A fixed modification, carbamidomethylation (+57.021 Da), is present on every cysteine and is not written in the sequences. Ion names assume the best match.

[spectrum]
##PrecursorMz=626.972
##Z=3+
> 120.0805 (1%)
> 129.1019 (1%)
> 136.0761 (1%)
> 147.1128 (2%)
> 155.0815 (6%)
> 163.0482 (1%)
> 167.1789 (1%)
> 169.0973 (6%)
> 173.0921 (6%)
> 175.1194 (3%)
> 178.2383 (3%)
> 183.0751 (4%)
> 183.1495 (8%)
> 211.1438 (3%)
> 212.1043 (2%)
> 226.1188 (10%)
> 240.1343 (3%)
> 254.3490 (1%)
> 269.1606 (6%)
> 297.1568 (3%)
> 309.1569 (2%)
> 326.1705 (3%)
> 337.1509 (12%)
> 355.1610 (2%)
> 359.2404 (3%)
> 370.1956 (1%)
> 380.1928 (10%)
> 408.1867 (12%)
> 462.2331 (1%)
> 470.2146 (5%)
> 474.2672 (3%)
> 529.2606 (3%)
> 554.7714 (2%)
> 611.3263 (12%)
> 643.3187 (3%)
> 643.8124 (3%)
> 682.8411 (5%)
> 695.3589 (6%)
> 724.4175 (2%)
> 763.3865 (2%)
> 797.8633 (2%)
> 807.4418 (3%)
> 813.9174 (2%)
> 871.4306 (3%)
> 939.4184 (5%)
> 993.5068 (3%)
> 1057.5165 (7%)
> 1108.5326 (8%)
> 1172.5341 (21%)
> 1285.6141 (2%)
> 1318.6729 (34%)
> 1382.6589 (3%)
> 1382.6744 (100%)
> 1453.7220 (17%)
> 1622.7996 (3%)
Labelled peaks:
  175.1194 y1
  359.2404 y3
  474.2672 y4
  611.3263 y5
  724.4175 y6
  871.4306 y7
  1057.5165 y9
  529.2606 y9(2+)
  1172.5341 y10
  1285.6141 y11
  643.3187 y11(2+)
  1382.6744 y12
  1453.7220 y13
  355.1610 b4
  297.1568 y5-H2O(2+)
  993.5068 y9-CH4SO
  1108.5326 y10-CH4SO
  1318.6729 y12-CH4SO
  682.8411 y12-H2O(2+)
  183.0751 b2-H2O
  337.1509 b4-H2O
  408.1867 b5-H2O
  173.0921 a2
  155.0815 int(GP)
  169.0973 int(PA)
  183.1495 int(PL-CO)
  211.1438 int(PL)
  226.1188 int(AGP)
  240.1343 int(PAA)
  326.1705 int(PLD)
Putative IDs:
  EAGPAAPLDGEM[Oxidation]LHDALR (very strong)
Modifications: oxidation on M12; Formula: C79H127N23O28S; Theoretical neutral mass: 1877.8942 Da; Explained intensity: 81%; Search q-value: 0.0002; Protein match: Protein mini spindles isoform X1 (LOC113499822, A0A7E5W6N2); Protein positions: 957-974; Protein's organism: Trichoplusia ni; Residues whose order the peaks leave open: E1-P4, G10-E11, A16-L17

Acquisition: Species in the dataset: Spodoptera frugiperda and Trichoplusia ni. Sample details: strain: High Five; material: cells; extract: tryptic peptides, high pH reversed-phase prefractionated; method: MaxQuant Andromeda peak list, HCD FTMS. Peptides were produced with trypsin as the protease. Processing: isotope clusters collapsed and converted to charge 1; other peaks left as measured.